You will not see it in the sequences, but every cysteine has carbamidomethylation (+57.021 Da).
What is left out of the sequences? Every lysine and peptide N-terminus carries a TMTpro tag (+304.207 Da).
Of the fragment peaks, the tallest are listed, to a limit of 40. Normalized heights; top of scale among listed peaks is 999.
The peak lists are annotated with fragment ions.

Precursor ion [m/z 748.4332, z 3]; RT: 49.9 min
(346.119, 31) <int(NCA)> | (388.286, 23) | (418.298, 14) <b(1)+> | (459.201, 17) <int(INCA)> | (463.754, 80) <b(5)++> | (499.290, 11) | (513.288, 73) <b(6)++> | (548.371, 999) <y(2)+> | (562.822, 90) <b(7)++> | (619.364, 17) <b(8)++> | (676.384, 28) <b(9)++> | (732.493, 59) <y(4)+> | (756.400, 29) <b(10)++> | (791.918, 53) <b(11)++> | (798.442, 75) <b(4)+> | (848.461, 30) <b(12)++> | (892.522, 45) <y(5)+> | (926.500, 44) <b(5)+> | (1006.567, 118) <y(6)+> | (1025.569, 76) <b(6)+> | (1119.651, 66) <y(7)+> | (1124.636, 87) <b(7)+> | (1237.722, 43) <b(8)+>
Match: IQDHQVVINCAIPK, probability 99%
PTMs: only the fixed ones; Theoretical neutral mass: 2242.2753 Da; Precursor mass error: +1.1 ppm; Share of listed intensity explained: 98%; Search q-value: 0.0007; Species: Homo sapiens; Order not shown by the fragments: Q2-H4, P13-K14

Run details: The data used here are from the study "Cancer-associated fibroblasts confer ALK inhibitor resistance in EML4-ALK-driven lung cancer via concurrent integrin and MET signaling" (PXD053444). The sample was sourced from Homo sapiens. Sample conditions: run type: fraction series; extract: whole proteome (no phospho-enrichment); tmt channels: vehicle (DMSO) or ALK inhibitor (AL1), monoculture or coculture with fibroblasts, 4 replicates each; fraction: 17. The proteins were cleaved with trypsin. Instrument: Q Exactive.